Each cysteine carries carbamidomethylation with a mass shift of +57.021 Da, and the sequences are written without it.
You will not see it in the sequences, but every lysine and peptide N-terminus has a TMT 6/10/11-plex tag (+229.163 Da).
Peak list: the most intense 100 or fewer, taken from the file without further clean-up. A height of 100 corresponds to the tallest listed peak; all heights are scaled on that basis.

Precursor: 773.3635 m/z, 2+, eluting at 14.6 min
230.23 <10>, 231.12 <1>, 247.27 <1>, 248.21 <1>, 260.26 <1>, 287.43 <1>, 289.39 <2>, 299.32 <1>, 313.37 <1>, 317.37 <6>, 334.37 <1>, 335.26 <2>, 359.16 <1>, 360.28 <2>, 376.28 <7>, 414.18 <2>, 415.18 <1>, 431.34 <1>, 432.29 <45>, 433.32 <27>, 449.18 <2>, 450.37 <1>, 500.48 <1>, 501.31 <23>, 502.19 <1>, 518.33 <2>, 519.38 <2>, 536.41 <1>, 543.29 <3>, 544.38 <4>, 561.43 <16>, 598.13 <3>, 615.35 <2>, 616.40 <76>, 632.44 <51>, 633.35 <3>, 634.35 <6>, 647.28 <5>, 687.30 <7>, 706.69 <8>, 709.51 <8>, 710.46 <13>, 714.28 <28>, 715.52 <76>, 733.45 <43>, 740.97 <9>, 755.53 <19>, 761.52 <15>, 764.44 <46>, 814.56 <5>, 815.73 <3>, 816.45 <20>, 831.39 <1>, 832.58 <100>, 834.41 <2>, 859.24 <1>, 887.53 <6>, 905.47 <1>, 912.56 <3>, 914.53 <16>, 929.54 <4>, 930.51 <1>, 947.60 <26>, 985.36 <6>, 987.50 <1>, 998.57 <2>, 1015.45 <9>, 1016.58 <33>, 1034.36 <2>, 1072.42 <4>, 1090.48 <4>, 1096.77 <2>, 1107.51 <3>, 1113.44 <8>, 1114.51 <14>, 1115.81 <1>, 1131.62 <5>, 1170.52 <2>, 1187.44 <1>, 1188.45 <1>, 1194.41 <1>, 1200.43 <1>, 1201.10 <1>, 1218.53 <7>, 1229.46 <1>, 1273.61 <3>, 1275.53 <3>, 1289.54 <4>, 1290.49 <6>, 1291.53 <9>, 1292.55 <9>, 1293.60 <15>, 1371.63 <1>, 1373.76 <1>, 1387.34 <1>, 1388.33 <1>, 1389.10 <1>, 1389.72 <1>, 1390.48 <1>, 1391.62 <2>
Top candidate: SDS[+79.9663]DAEAQGK (confident, 98%)
Modified residues: phosphorylation on S3; Calculated monoisotopic mass: 1544.7125 Da; Mass error: -0.1 ppm; Intensity explained: 66%; Backbone bonds with an ion: 9 of 9; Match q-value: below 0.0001; Protein match: 5'-AMP-activated protein kinase catalytic subunit alpha-1 (PRKAA1, Q13131); Position in protein: 506-515; Species: Homo sapiens; Neutral mass: 1544.712 Da; Residues the ladder does not order: none
Fragment assignments: 376.28 -> y(1), 433.32 -> y(2), 561.43 -> y(3), 632.44 -> y(4), 761.52 -> y(5), 832.58 -> y(6), 947.60 -> y(7), 1114.51 -> y(8), 317.37 -> b(1), 432.29 -> b(2), 714.28 -> b(4), 914.53 -> b(6), 985.36 -> b(7), 1113.44 -> b(8), 1170.52 -> b(9), 544.38 -> y(3)-NH3, 814.56 -> y(6)-H2O, 929.54 -> y(7)-H2O, 1016.58 -> y(8)-H3PO4, 1131.62 -> y(9)-H3PO4, 414.18 -> b(2)-H2O, 501.31 -> b(3)-H3PO4, 616.40 -> b(4)-H3PO4, 687.30 -> b(5)-H3PO4, 816.45 -> b(6)-H3PO4, 887.53 -> b(7)-H3PO4, 1015.45 -> b(8)-H3PO4, 1072.42 -> b(9)-H3PO4, 764.44 -> precursor-H2O 2+, 502.19 -> b(3)-H3PO4 iso1, 633.35 -> y(4) iso1, 815.73 -> y(6)-H2O iso1

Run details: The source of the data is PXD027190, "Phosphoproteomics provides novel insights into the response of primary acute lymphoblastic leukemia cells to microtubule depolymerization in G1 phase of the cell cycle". The biological source of the sample is Homo sapiens. Conditions of this sample: strain: ALL-5 primary acute lymphoblastic leukemia cells; material: cells (G1 phase, elutriated); health: acute lymphoblastic leukemia; medium: Iscove's Modified Dulbecco's Medium with supplements; extract: phosphopeptide enriched (TiO2 and Fe-NTA). Digest: trypsin. Acquisition was done on Orbitrap Fusion Lumos. Fragment masses are of low resolution, good to about 0.5 m/z.